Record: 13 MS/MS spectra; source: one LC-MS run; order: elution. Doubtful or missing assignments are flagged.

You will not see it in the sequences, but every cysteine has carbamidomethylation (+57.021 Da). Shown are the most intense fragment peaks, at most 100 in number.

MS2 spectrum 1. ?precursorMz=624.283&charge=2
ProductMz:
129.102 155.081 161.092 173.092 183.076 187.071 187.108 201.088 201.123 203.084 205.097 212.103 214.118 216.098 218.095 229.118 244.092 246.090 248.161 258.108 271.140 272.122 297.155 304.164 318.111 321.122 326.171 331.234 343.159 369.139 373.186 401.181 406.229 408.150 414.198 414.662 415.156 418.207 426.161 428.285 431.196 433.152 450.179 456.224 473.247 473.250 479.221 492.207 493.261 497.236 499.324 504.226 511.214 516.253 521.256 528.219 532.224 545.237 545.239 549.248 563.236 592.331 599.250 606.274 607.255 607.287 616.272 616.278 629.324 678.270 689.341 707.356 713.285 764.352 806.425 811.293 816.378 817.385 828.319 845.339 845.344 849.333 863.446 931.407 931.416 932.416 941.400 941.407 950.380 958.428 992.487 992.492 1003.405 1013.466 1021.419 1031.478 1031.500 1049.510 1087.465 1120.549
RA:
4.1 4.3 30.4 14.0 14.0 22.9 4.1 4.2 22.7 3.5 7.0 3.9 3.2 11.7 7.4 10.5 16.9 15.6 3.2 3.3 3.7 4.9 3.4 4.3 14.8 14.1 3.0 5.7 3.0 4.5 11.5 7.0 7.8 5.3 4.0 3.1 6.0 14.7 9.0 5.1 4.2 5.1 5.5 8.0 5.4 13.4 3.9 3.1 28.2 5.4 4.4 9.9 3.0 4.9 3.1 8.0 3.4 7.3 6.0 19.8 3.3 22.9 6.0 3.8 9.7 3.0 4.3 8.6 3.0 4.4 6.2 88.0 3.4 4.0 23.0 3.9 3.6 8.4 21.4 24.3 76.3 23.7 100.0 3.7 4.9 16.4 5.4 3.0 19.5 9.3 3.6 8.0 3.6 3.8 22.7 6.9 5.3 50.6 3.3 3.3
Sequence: MADLNANDIEAA
How sure: 99%
Formula: C50H82N14O21S | Bond coverage: 8 of 11 | Source protein: Large ribosomal subunit protein uL11 (rplK, A0A0V8S069) | Position in protein: 115-126
Peak annotations:
161.092: y2
203.084: b2
318.111: b3
431.196: b4
545.239: b5
616.278: b6
845.344: b8
958.428: b9
1087.465: b10
272.122: y3-H2O
599.250: b6-NH3
713.285: b7-NH3
828.319: b8-NH3
941.400: b9-NH3

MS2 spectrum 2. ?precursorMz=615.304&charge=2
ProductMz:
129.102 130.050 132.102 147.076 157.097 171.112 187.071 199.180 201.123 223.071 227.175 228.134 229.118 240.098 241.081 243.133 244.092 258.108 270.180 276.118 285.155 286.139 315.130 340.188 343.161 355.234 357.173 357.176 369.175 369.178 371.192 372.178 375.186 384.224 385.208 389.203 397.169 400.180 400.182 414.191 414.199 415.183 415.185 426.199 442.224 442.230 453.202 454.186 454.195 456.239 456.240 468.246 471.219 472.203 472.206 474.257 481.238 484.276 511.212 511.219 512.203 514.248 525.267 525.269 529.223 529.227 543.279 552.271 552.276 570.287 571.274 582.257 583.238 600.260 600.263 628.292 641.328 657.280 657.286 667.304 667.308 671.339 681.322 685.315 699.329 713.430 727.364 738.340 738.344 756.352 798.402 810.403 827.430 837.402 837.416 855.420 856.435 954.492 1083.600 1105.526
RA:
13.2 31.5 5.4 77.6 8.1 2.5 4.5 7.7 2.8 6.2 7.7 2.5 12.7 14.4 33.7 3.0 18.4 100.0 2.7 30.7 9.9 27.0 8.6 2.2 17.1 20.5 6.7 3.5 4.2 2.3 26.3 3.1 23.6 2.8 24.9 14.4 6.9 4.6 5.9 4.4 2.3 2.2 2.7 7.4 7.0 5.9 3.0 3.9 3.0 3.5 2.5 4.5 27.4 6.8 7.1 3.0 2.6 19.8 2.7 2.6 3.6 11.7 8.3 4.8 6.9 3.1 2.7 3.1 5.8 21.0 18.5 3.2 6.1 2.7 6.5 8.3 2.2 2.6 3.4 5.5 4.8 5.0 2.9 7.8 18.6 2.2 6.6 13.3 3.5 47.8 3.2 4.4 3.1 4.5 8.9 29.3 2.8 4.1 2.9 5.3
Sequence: GVQDAVDAVVEQ
How sure: 99%
Formula: C51H84N14O21 | Bond coverage: 10 of 11 | Source protein: Enolase (eno, A0A2I1HYN2) | Position in protein: 84-95
Peak annotations:
147.076: y1
276.118: y2
375.186: y3
474.257: y4
157.097: b2
285.155: b3
400.182: b4
471.219: b5
570.287: b6
685.315: b7
756.352: b8
855.420: b9
954.492: b10
130.050: y1-NH3
258.108: y2-H2O
357.176: y3-H2O
456.240: y4-H2O
454.195: b5-NH3
552.276: b6-H2O
667.304: b7-H2O
738.340: b8-H2O
837.416: b9-H2O
129.102: a2
827.430: a9
171.112: AV internal
187.071: DA internal
201.123: VE-CO internal
228.134: VQ internal
229.118: VE internal
244.092: QD internal
270.180: AVV internal
286.139: DAV internal
315.130: QDA internal
343.161: VQD internal
385.208: VDAV internal
414.199: VQDA internal

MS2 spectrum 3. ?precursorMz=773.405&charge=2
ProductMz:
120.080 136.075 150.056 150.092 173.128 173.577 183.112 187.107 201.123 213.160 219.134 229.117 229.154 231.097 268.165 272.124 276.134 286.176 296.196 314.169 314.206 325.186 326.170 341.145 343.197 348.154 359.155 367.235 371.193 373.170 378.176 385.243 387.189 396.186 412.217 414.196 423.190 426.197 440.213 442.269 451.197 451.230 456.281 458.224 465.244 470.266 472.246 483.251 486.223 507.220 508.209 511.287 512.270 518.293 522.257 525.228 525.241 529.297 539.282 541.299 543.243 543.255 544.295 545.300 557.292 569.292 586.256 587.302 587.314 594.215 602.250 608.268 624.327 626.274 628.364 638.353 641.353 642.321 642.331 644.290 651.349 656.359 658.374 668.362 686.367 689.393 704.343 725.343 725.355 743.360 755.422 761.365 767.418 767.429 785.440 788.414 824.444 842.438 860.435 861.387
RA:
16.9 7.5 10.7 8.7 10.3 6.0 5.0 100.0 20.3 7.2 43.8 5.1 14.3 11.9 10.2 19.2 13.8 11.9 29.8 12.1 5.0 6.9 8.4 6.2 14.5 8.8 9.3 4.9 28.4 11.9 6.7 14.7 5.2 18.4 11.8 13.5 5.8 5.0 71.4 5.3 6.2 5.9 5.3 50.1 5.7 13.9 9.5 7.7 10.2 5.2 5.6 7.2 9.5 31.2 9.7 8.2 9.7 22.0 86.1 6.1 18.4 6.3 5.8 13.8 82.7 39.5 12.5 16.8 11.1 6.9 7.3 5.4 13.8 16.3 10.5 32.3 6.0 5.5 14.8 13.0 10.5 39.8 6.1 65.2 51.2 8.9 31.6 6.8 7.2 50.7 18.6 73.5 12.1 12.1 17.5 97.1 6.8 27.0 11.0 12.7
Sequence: VTLASDVVGPSATETV
How sure: 99%
Formula: C66H112N16O26 | Bond coverage: 8 of 15 | Source protein: Phosphoglycerate kinase (pgk, A0A0V8RR38) | Position in protein: 87-102
Peak annotations:
219.134: y2
704.343: y7
761.365: y8
860.435: y9
201.123: b2
314.206: b3
385.243: b4
587.302: b6
686.367: b7
785.440: b8
743.360: y8-H2O
183.112: b2-H2O
296.196: b3-H2O
367.235: b4-H2O
569.292: b6-H2O
668.362: b7-H2O
767.429: b8-H2O
824.444: b9-H2O
173.128: a2
658.374: a7
268.165: TLA-H2O internal
286.176: TLA internal
314.169: DVV internal
371.193: DVVG internal
373.170: ASDV internal
387.189: LASD internal

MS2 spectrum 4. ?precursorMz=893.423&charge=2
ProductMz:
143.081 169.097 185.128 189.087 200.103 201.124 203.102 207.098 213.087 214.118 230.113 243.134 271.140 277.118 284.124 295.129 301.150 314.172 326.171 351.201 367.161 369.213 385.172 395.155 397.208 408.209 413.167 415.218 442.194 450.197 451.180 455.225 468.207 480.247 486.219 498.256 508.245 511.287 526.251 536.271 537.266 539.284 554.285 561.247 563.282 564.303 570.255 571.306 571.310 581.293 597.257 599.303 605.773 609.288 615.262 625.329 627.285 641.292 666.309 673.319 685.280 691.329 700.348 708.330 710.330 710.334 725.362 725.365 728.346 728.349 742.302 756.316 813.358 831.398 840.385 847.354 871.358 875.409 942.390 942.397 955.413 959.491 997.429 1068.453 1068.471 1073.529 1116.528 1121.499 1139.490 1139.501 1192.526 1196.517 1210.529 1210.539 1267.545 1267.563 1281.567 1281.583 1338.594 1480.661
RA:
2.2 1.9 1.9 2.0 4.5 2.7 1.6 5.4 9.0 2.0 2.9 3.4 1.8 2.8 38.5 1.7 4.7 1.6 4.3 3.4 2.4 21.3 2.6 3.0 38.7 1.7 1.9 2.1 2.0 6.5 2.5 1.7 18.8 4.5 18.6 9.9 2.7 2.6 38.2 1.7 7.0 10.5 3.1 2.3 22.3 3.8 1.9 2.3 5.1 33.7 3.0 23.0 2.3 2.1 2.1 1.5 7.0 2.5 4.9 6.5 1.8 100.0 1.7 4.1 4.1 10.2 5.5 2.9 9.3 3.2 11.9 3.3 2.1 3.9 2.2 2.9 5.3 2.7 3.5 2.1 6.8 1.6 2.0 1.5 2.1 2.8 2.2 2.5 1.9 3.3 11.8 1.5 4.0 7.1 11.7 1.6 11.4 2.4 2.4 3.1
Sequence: AAAPDLWDDPSAAQAVTS
How sure: 90%
Formula: C77H116N20O29 | Bond coverage: 11 of 17 | Source protein: Peptide chain release factor 2 (prfB, A0A2I1HZ15) | Position in protein: 39-56
Peak annotations:
207.098: y2
143.081: b2
214.118: b3
539.284: b6
725.362: b7
840.385: b8
955.413: b9
1139.501: b11
1210.539: b12
1281.567: b13
1480.661: b15
189.087: y2-H2O
1121.499: b11-H2O
1192.526: b12-H2O
511.287: a6

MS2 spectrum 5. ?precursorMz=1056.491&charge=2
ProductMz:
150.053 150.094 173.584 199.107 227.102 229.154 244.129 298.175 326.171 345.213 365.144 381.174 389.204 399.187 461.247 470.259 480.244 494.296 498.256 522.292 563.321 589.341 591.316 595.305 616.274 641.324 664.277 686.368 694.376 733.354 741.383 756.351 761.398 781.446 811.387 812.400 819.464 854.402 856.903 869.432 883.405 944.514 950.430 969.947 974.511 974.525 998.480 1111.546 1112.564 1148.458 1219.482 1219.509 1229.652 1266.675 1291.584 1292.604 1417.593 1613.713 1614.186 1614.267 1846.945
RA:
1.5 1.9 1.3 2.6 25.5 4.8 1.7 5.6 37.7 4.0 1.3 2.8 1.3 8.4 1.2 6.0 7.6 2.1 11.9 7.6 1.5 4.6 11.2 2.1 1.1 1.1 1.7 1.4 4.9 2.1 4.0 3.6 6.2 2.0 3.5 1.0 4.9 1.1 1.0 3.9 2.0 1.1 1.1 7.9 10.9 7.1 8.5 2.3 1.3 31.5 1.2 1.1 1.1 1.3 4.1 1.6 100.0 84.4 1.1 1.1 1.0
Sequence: TAPEVPVPTAPEEEGSEDEK picked at isotope +1
How sure: 90%
Formula: C89H139N21O38 | Bond coverage: 7 of 19 | Source protein: Glycerol acyltransferase (APY09_07040, A0A0V8RT17) | Position in protein: 246-265
Peak annotations:
664.277: y6
1148.458: y10
1417.593: y13
1613.713: y15
856.903: y16^2
969.947: y18^2
399.187: b4
498.256: b5
595.305: b6
694.376: b7
381.174: b4-H2O
480.244: b5-H2O
470.259: a5
199.107: PT internal
227.102: PE internal
298.175: VPT internal
326.171: PEV internal
522.292: PEVPV internal
563.321: PVPTAP internal

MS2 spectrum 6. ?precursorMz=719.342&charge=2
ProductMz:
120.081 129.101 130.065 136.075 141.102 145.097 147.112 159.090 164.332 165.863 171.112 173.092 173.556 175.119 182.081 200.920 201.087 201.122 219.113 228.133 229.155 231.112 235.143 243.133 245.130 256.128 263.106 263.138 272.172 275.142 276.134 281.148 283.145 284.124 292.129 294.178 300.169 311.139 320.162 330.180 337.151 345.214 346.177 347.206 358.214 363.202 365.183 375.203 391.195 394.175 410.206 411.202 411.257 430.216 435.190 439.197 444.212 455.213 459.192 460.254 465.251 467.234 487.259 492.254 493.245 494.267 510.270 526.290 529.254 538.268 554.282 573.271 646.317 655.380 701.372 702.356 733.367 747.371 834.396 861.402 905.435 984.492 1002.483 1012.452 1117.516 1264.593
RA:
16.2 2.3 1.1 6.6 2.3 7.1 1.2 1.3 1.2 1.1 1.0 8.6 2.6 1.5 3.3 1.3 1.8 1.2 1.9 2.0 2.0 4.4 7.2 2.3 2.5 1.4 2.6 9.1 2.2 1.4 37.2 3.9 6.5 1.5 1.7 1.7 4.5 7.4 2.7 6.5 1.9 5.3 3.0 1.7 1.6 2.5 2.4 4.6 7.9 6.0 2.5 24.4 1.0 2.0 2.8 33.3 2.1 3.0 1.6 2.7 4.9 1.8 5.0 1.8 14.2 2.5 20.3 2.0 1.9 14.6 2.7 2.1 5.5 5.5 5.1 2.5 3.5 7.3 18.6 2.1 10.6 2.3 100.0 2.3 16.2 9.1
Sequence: TAFDPASTGESTPR picked at isotope +1
How sure: 99%
Formula: C60H93N17O24 | Bond coverage: 10 of 13
Peak annotations:
175.119: y1
272.172: y2
460.254: y4
646.317: y6
747.371: y7
834.396: y8
905.435: y9
1002.483: y10
1117.516: y11
1264.593: y12
173.092: b2
320.162: b3
435.190: b4
365.183: y7-H2O^2
444.212: y9-H2O^2
145.097: a2
256.128: PAS internal
284.124: DPA internal
120.081: immonium F

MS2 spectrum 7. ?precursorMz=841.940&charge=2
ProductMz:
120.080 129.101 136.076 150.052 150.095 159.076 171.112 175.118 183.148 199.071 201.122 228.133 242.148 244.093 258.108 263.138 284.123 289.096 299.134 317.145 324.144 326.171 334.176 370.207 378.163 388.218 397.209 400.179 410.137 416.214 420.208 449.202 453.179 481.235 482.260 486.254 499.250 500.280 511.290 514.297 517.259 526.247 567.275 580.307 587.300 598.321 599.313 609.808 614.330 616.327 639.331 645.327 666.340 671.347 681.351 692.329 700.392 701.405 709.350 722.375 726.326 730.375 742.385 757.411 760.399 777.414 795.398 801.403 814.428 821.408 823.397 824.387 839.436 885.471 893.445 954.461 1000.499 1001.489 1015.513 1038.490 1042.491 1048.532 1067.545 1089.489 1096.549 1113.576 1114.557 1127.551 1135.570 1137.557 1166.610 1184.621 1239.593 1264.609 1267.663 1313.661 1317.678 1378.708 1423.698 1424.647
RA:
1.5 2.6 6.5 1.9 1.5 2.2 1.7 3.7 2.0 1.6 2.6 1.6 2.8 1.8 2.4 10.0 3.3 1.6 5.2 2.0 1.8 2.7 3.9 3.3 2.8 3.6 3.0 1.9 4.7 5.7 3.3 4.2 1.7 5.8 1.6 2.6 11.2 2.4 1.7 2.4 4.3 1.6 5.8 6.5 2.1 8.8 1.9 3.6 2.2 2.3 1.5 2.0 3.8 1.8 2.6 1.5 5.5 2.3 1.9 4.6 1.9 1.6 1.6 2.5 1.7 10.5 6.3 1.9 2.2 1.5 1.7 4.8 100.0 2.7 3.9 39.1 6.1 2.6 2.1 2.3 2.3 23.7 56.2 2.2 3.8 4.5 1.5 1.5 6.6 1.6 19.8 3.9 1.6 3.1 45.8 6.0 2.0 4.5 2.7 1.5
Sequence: SATGVTVIDPAGNPVER
How sure: 99%
Formula: C71H119N21O26 | Bond coverage: 12 of 16 | Source protein: Glutamine--fructose-6-phosphate aminotransferase [isomerizing] (glmS, A0A857A5B4) | Position in protein: 241-257
Peak annotations:
175.118: y1
500.280: y4
614.330: y5
671.347: y6
742.385: y7
839.436: y8
954.461: y9
1067.545: y10
1166.610: y11
1267.663: y12
159.076: b2
317.145: b4
416.214: b5
517.259: b6
616.327: b7
299.134: b4-H2O
499.250: b6-H2O
598.321: b7-H2O
388.218: a5
201.122: VT internal
284.123: DPA internal
326.171: IDP internal
397.209: IDPA internal

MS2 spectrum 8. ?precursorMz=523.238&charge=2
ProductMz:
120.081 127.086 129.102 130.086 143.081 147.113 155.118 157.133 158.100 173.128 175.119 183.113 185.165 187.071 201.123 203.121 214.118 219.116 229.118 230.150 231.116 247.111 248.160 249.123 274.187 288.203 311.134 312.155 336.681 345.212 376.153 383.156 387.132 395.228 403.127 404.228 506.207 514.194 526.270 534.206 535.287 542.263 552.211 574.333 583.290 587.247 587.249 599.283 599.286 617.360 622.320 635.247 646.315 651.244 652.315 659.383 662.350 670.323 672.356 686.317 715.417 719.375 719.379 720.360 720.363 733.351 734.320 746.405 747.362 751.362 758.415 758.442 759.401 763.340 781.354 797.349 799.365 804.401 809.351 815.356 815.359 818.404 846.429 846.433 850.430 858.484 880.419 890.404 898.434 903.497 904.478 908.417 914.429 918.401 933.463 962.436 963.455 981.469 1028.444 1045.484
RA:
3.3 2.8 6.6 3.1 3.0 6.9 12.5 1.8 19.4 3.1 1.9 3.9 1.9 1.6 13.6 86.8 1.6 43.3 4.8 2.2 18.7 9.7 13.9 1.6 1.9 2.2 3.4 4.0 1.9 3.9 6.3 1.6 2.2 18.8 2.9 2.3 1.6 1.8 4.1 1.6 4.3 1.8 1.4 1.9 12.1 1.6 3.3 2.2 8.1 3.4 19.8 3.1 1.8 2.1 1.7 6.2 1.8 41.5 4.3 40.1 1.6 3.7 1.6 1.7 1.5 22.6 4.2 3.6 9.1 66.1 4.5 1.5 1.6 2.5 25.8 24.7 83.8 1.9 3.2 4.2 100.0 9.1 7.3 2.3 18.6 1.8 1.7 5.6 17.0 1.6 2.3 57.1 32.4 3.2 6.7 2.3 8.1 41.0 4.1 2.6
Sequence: M(+15.99)VESGMFTK
How sure: 99%
Formula: C44H72N10O15S2 | Bond coverage: 8 of 8 | Source protein: Phosphoenolpyruvate carboxykinase [GTP] (pckG, A0A0V8RYG4) | Position in protein: 53-61
Peak annotations:
147.113: y1
248.160: y2
395.228: y3
526.270: y4
583.290: y5
670.323: y6
799.365: y7
898.434: y8
247.111: b2
376.153: b3
651.244: b6
129.102: y1-H2O
130.086: y1-NH3
230.150: y2-H2O
652.315: y6-H2O
781.354: y7-H2O
880.419: y8-H2O
183.113: b2-CH4SO
312.155: b3-CH4SO
587.249: b6-CH4SO
734.320: b7-CH4SO
219.116: a2
120.081: immonium F

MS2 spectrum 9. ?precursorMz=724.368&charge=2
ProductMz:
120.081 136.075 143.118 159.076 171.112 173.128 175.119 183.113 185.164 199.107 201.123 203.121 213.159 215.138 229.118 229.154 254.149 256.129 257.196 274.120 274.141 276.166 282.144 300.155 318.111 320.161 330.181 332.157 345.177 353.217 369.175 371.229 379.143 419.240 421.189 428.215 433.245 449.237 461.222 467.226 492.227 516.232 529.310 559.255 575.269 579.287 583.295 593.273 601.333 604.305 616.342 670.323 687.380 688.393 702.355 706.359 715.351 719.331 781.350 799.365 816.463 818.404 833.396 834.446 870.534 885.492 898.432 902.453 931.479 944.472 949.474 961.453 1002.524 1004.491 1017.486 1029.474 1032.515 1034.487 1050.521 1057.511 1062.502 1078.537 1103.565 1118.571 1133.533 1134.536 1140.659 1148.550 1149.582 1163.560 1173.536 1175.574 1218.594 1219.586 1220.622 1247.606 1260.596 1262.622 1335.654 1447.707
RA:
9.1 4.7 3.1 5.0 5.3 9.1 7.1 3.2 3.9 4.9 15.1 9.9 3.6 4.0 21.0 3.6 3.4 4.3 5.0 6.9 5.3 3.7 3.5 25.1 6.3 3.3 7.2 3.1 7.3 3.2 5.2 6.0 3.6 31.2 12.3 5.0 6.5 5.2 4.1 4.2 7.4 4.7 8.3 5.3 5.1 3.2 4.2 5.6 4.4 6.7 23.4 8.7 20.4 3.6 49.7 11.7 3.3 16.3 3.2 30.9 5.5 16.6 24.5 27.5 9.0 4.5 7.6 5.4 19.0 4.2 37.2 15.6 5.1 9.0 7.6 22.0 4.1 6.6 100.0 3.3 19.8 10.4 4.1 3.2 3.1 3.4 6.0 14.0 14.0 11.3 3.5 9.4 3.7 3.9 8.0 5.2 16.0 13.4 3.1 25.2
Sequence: DLDTALVDAQETR picked at isotope +1
How sure: 90%
Formula: C59H99N17O25 | Bond coverage: 9 of 12 | Source protein: DNA topoisomerase 1 (topA, A0A0V8RZH2) | Position in protein: 140-152
Peak annotations:
175.119: y1
276.166: y2
604.305: y5
719.331: y6
818.404: y7
931.479: y8
1002.524: y9
1103.565: y10
1218.594: y11
229.118: b2
516.232: b5
201.123: a2

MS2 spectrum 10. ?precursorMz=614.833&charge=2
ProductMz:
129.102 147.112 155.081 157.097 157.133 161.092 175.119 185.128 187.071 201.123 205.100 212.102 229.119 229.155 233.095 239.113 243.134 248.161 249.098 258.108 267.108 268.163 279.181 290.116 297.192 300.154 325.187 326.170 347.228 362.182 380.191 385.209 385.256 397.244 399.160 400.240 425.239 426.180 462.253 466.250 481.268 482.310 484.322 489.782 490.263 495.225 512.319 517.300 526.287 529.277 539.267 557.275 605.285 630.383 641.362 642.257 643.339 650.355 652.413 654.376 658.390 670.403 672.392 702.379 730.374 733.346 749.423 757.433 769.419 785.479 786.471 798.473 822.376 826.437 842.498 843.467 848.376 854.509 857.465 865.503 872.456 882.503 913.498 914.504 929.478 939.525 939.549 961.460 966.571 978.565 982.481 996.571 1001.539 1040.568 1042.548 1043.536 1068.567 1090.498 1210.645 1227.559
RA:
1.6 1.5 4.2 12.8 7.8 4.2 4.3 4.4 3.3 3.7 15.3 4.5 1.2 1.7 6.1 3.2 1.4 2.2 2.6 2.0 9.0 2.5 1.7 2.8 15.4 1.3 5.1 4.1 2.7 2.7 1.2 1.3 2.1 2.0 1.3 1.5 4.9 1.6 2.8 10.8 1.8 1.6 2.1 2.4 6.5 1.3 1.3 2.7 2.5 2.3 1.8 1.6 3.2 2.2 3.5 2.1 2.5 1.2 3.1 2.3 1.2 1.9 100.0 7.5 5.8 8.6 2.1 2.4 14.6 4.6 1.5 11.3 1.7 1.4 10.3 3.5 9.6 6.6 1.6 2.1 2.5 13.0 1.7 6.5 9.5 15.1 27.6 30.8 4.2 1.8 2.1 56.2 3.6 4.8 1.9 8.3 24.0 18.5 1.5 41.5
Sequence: TMGPGIPLDVTK
How sure: 99%
Formula: C54H93N13O17S | Bond coverage: 9 of 11 | Source protein: Large ribosomal subunit protein uL1 (rplA, A0A857AAS6) | Position in protein: 217-228
Peak annotations:
147.112: y1
248.161: y2
347.228: y3
462.253: y4
672.392: y6
785.479: y7
842.498: y8
939.549: y9
996.571: y10
233.095: b2
290.116: b3
557.275: b6
129.102: y1-H2O
654.376: y6-H2O
978.565: y10-H2O
489.782: y10-H2O^2
426.180: b5-H2O
539.267: b6-H2O
205.100: a2
529.277: a6
212.102: GPG internal
268.163: PGI internal
325.187: GPGI internal
326.170: PLD internal
425.239: PLDV internal
526.287: PLDVT internal

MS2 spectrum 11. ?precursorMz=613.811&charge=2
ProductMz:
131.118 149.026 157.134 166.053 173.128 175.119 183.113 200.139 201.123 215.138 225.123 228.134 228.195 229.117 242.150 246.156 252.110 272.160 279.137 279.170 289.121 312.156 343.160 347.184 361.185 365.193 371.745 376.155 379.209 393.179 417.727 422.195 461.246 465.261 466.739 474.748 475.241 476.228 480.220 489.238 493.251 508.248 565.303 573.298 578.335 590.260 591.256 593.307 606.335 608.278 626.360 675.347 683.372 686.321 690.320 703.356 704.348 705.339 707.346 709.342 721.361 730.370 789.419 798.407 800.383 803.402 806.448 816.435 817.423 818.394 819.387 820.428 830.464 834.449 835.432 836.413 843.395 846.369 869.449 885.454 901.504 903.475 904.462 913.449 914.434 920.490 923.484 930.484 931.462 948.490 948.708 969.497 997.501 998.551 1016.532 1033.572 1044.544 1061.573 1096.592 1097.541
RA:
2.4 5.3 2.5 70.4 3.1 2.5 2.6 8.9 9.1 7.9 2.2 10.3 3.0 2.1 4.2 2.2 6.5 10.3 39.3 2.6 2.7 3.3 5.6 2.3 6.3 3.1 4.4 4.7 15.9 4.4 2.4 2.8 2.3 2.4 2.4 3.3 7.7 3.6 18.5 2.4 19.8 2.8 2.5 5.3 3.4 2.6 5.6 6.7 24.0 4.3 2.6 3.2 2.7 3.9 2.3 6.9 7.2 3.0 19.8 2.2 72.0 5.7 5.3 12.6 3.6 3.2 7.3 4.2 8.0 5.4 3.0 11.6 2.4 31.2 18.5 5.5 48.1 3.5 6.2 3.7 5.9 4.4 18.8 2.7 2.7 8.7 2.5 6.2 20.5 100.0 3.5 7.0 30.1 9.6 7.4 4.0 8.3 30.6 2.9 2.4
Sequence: IQHNLDINLM(+15.99)
How sure: 99%
Formula: C52H87N15O17S | Bond coverage: 8 of 9
Peak annotations:
166.053: y1
279.137: y2
393.179: y3
242.150: b2
379.209: b3
493.251: b4
606.335: b5
721.361: b6
361.185: b6^2
834.449: b7
417.727: b7^2
948.490: b8
474.748: b8^2
1061.573: b9
215.138: y2-CH4SO
376.155: y3-NH3
489.238: y4-NH3
225.123: b2-NH3
475.241: b4-H2O
476.228: b4-NH3
703.356: b6-H2O
816.435: b7-H2O
817.423: b7-NH3
930.484: b8-H2O
931.462: b8-NH3
1044.544: b9-NH3
806.448: a7
920.490: a8
1033.572: a9
200.139: NL-CO internal
201.123: LD-CO internal
228.134: NL internal
229.117: LD internal
252.110: HN internal
343.160: NLD internal
365.193: HNL internal
480.220: HNLD internal

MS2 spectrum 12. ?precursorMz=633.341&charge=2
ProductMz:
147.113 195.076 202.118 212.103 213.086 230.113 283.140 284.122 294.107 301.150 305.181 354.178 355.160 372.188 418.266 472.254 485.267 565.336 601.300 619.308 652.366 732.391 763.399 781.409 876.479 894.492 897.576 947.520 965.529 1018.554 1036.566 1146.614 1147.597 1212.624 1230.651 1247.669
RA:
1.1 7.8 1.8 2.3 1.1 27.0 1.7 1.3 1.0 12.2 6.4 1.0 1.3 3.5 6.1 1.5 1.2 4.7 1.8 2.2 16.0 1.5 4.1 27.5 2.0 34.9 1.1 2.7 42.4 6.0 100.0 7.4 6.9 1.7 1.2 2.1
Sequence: TQAALESFLGTK
How sure: 99%
Formula: C56H92N14O19 | Bond coverage: 9 of 11 | Source protein: Large ribosomal subunit protein uL4 (rplD, A0A0V8RY58) | Position in protein: 199-210
Peak annotations:
147.113: y1
305.181: y3
418.266: y4
565.336: y5
652.366: y6
781.409: y7
894.492: y8
965.529: y9
1036.566: y10
230.113: b2
301.150: b3
372.188: b4
485.267: b5
763.399: y7-H2O
876.479: y8-H2O
947.520: y9-H2O
1018.554: y10-H2O
1146.614: y11-H2O
1147.597: y11-NH3
212.103: b2-H2O
213.086: b2-NH3
283.140: b3-H2O
284.122: b3-NH3
354.178: b4-H2O
355.160: b4-NH3
202.118: a2

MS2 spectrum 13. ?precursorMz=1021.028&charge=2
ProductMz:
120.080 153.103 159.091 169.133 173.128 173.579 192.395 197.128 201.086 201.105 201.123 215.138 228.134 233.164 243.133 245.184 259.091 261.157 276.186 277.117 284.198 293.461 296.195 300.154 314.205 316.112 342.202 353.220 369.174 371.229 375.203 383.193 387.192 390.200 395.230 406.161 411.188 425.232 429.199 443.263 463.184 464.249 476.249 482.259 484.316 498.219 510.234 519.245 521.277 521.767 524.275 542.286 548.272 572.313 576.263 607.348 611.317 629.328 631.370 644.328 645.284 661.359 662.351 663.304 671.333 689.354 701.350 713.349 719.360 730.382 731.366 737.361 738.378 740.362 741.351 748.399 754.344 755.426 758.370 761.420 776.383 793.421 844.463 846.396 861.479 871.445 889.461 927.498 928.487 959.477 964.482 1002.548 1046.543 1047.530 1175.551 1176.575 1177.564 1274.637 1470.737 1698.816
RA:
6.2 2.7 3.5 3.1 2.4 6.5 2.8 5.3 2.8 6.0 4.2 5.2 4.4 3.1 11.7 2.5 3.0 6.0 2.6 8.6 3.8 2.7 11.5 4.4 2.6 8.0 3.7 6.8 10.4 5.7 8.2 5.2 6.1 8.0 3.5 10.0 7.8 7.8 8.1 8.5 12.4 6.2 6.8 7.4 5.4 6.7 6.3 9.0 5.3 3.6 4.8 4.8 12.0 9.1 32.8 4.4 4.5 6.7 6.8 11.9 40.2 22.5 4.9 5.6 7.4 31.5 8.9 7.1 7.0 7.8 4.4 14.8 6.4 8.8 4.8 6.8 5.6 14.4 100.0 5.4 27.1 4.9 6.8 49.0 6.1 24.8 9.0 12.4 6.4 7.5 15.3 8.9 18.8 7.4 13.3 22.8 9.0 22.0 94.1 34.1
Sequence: ELVPMPVVESLPTESAEGR picked at isotope +1
How sure: 70%
Peak annotations:
519.245: y5
846.396: y8
959.477: y9
1175.551: y11
1274.637: y12
1470.737: y14
1698.816: y16
243.133: b2
342.202: b3
748.399: b7-H2O
215.138: a2
314.205: a3
296.195: PVV internal

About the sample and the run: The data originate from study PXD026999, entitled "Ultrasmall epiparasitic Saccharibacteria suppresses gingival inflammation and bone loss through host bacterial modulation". Sample from Schaalia odontolytica. Conditions of this sample: material: cell wall; medium: brain heart infusion (BHI) broth; time: 24 h growth; extract: mutanolysin-released cell wall proteins. The peptides come from proteins digested with trypsin. What were the spectra measured on? Orbitrap Fusion.